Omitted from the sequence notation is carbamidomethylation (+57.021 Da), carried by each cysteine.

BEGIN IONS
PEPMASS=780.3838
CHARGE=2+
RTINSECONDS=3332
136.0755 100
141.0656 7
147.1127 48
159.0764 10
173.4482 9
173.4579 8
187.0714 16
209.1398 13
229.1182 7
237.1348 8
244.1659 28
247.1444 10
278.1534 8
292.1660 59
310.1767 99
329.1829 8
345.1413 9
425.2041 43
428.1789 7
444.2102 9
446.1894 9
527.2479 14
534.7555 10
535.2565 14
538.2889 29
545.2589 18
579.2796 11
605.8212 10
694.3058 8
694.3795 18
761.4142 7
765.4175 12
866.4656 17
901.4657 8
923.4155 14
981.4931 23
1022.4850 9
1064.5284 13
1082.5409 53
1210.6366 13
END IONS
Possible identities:
* GEYKTDTAGVIDYK	low, 50%
* GEYKTDTAGVLDYK	low, 50%
The sequence fits with Ile and with Leu.
Neutral mass: 1558.753 Da
Marked peaks, taking the likeliest candidate: 136.08 = imm Y | 147.11 = y1 | 159.08 = a2 | 187.07 = b2 | 229.12 = internal ID | 292.17 = y2-H2O | 310.18 = y2 | 329.18 = internal TAGV | 345.14 = internal DTAG | 425.20 = y3 | 538.29 = y4 | 579.28 = b5 | 605.82 = y11 2+ | 694.31 = b6 | 694.38 = y6 | 765.42 = y7 | 866.47 = y8 | 923.42 = b9 | 981.49 = y9 | 1022.49 = b10 | 1064.53 = y10-H2O | 1082.54 = y10 | 1210.64 = y11

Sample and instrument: The sample material stems from Fusobacterium nucleatum subsp. nucleatum ATCC 23726. Recorded for this sample: strain: ATCC 23726; material: cells; genome: NZ_CP028109.1. Proteolytic enzyme: trypsin. The instrument was Orbitrap Fusion, and the fragmentation method was HCD.